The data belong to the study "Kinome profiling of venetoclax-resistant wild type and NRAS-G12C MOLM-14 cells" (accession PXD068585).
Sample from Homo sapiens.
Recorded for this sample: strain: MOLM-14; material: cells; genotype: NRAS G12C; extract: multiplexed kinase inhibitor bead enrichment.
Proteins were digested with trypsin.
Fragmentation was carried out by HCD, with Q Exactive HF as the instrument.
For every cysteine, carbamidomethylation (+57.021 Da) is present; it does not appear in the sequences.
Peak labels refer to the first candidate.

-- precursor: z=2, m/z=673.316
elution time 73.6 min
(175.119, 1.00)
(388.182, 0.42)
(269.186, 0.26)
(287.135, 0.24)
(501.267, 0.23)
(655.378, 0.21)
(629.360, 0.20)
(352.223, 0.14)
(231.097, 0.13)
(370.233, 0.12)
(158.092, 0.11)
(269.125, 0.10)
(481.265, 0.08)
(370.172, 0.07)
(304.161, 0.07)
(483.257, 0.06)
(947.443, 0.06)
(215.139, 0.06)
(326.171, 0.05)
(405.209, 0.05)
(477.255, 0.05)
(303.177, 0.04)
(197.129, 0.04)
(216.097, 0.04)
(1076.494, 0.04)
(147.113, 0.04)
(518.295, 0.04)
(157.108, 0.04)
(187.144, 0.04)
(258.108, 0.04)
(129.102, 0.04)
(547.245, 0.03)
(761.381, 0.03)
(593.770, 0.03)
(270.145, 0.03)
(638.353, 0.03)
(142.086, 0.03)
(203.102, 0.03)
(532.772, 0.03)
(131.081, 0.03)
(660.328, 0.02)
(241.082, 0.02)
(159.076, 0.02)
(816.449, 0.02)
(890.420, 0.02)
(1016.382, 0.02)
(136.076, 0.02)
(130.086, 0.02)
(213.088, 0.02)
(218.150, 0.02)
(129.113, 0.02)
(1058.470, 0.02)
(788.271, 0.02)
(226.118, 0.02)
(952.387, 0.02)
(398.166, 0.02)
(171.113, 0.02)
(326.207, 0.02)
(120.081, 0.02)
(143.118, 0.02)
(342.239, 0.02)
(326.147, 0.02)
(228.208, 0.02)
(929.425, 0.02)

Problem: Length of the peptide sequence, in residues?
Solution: Length: 12 residues.

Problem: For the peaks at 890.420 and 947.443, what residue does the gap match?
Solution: Observed 57.023, residue mass 57.021, matched to glycine (G).

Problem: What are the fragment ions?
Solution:
Imm-R	129.113
b1	142.086
y1-H2O	157.108
y1-NH3	158.092
y1	175.119
b2	270.145
y3	303.177
y5	547.245
y11-H2O^2	593.770
y6	660.328
y7	761.381
y8	890.420
y9-H2O	929.425
y9	947.443
y10-H2O	1058.470
y10	1076.494

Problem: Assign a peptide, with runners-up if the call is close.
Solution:
  [Acetyl]-VQEGETIEDGAR (highly likely, 90%)

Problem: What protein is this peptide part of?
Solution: Oxidized purine nucleoside triphosphate hydrolase (NUDT1, P36639), residues 39 to 50.

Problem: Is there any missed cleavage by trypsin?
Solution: Missed sites: 0.